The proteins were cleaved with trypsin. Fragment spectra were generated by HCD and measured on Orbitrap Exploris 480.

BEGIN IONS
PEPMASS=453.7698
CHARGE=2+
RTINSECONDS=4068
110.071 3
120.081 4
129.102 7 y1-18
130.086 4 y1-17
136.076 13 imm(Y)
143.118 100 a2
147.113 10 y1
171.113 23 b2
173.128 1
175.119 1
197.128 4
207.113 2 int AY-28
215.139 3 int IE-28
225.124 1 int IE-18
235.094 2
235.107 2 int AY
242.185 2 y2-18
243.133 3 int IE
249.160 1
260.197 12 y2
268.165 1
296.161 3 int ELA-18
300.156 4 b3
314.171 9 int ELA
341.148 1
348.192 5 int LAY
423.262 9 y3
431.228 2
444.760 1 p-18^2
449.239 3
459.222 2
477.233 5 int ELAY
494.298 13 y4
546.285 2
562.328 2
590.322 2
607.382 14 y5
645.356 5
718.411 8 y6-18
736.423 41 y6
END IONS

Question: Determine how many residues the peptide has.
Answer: Residues: 8.

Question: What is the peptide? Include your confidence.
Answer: GIELAYLK
Match confidence: almost certain, 99%

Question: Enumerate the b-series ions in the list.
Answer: b2 and b3.